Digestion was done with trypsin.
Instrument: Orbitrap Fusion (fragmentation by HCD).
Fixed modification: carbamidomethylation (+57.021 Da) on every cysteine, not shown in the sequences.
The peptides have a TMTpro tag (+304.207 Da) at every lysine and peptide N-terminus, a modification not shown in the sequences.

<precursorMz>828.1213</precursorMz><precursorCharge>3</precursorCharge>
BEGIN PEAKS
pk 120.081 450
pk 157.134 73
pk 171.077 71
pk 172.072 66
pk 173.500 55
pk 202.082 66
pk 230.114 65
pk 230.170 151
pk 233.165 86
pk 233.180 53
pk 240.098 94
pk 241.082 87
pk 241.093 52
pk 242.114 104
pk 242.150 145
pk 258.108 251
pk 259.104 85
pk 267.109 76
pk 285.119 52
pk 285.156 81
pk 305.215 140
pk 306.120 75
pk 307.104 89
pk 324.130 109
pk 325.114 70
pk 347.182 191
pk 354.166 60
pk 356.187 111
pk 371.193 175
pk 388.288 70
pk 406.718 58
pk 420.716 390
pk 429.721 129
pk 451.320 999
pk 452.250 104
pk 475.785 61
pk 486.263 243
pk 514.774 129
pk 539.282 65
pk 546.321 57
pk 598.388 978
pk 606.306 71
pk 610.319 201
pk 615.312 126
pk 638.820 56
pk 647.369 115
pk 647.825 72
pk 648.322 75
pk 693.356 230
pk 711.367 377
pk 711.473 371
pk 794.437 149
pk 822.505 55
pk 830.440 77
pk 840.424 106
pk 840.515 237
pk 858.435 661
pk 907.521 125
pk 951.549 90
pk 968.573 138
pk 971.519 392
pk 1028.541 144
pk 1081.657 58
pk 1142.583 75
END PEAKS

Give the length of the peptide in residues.
17 amino acid residues.

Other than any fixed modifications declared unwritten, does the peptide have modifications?
Yes, specifically oxidation on M1.

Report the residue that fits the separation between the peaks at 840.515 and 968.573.
Difference 128.058, in line with glutamine (Q) (residue mass 128.059).

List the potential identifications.
* M(+15.99)SATFIGNSTAIQELFK 0.90
* M(+15.99)ASTFIGNSTAIQELFK 0.05

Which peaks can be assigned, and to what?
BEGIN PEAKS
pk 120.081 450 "F immonium"
pk 157.134 73 "unknown"
pk 171.077 71 "unknown"
pk 172.072 66 "internal GN"
pk 173.500 55 "unknown"
pk 202.082 66 "internal NS"
pk 230.114 65 "internal QE-28"
pk 230.170 151 "unknown"
pk 233.165 86 "unknown"
pk 233.180 53 "unknown"
pk 240.098 94 "internal QE-18"
pk 241.082 87 "unknown"
pk 241.093 52 "internal GNS-18"
pk 242.114 104 "unknown"
pk 242.150 145 "internal IQ"
pk 258.108 251 "internal QE"
pk 259.104 85 "internal GNS"
pk 267.109 76 "unknown"
pk 285.119 52 "unknown"
pk 285.156 81 "internal IGN"
pk 305.215 140 "intact tag"
pk 306.120 75 "unknown"
pk 307.104 89 "unknown"
pk 324.130 109 "unknown"
pk 325.114 70 "unknown"
pk 347.182 191 "unknown"
pk 354.166 60 "unknown"
pk 356.187 111 "unknown"
pk 371.193 175 "internal IQE"
pk 388.288 70 "unknown"
pk 406.718 58 "unknown"
pk 420.716 390 "unknown"
pk 429.721 129 "unknown"
pk 451.320 999 "y1"
pk 452.250 104 "b1"
pk 475.785 61 "y5-18(2+)"
pk 486.263 243 "unknown"
pk 514.774 129 "unknown"
pk 539.282 65 "b2"
pk 546.321 57 "b3-64"
pk 598.388 978 "y2"
pk 606.306 71 "unknown"
pk 610.319 201 "b3"
pk 615.312 126 "unknown"
pk 638.820 56 "unknown"
pk 647.369 115 "b4-64"
pk 647.825 72 "unknown"
pk 648.322 75 "unknown"
pk 693.356 230 "b4-18"
pk 711.367 377 "b4"
pk 711.473 371 "y3"
pk 794.437 149 "b5-64"
pk 822.505 55 "y4-18"
pk 830.440 77 "a5"
pk 840.424 106 "b5-18"
pk 840.515 237 "y4"
pk 858.435 661 "b5"
pk 907.521 125 "b6-64"
pk 951.549 90 "y5-17"
pk 968.573 138 "y5"
pk 971.519 392 "b6"
pk 1028.541 144 "b7"
pk 1081.657 58 "y6"
pk 1142.583 75 "b8"
END PEAKS

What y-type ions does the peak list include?
y1, y2, y3, y4, y5 and y6.

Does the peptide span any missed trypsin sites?
Missed cleavages: none.